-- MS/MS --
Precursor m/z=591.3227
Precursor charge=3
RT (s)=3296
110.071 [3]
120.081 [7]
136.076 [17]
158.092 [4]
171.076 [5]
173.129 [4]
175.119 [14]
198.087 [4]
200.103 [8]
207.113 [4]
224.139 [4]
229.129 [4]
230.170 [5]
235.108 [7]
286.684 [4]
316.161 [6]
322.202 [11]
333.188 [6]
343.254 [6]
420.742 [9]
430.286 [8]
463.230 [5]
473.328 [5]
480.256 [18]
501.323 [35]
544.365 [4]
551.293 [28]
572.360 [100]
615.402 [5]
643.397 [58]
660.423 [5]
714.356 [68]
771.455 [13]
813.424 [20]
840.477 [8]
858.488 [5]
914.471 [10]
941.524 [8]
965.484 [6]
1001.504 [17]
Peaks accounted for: b4 (572.360), y6 (714.356), b5 (643.397), b3 (501.323), y5 (551.293), y7 (813.424), y4 (480.256), imm. Y (136.076), y9 (1001.504), y1 (175.119), b6 (771.455), y8 (914.471), b2 (430.286), internal AQ (200.103), b7-H2O (840.477), b8-H2O (941.524), imm. F (120.081), internal YA (235.108), y3 (333.188), y3-NH3 (316.161), b1 (343.254), a3 (473.328), whole tag (230.170), a5 (615.402), b7 (858.488), y4-NH3 (463.230), a4 (544.365), y2-NH3 (229.129), y1-NH3 (158.092), internal YA-CO (207.113)
Call: [+229.1629]-LSAAAQSTVYAFSAR - 0.99
Mods: a TMT 6/10/11-plex tag on the N-terminus | Elemental formula: C76[13C]4H127N20[15N]O24 | Theoretical neutral mass: 1770.9467 Da | Mass error: -0.3 ppm | Backbone bonds with an ion: 13 of 14 | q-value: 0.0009 | Protein: Glutathione peroxidase 1 (Gpx1, P11352) | Protein positions: 6-20 | Organism: Mus musculus | Neutral mass: 1770.946 Da | Residues whose order the peaks leave open: S13-A14

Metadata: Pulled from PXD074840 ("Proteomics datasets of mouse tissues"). Source species: Mus musculus. Recorded for this sample: strain: C57BL/6N; sex: male and female mixed in TMT set. The protease used was trypsin. For these measurements the instrument was Orbitrap Exploris 240 and fragmentation was done by HCD.